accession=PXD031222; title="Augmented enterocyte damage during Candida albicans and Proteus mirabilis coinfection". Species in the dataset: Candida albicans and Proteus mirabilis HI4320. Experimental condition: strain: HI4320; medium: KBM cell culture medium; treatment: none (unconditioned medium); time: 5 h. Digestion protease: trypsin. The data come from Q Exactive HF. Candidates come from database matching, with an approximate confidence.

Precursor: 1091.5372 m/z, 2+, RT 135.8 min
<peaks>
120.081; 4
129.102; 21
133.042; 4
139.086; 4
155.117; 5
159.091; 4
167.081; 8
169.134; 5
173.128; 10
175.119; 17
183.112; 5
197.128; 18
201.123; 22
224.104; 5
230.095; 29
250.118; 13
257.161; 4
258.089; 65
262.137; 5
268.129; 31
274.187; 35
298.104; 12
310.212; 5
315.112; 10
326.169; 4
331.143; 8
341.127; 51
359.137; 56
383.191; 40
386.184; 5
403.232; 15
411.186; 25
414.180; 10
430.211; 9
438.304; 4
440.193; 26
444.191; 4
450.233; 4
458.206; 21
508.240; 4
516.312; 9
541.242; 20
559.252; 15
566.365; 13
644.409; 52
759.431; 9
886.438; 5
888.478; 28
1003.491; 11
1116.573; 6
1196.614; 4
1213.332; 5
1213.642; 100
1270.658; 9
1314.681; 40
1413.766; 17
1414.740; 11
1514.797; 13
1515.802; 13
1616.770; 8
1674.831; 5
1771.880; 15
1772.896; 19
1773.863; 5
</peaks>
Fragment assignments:
133.042  Imm-C(cam)
173.128  TV-28 internal
175.119  y1
183.112  TV-18 internal
201.123  TV internal
230.095  PC(cam)-28 internal
257.161  y2-17
258.089  PC(cam) internal
274.187  y2
298.104  b3
326.169  DIP internal
341.127  PC(cam)T-18 internal
359.137  PC(cam)T internal
383.191  a4
403.232  y3
411.186  b4
458.206  PC(cam)TV internal
508.240  b5
516.312  y4
559.252  PC(cam)TVT internal
644.409  y5
759.431  y6
886.438  y15^2
888.478  y7
1003.491  y8
1116.573  y9
1196.614  y10-17
1213.642  y10
1314.681  y11
1413.766  y12
1514.797  y13
1515.802  y13 13C
1674.831  y14
1771.880  y15
1772.896  y15 13C
Putative peptide: (pyro)-QADIPC(cam)TVTPLDEDKIEVR
Reliability: secure
Modified residues: cyclisation to pyroglutamate on the N-terminus and carbamidomethylation on C6; Matched intensity: 73%; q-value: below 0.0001; Protein: tRNA-specific 2-thiouridylase MnmA (mnmA, B4EVG2); Location: 315-333; Neutral mass: 2181.060 Da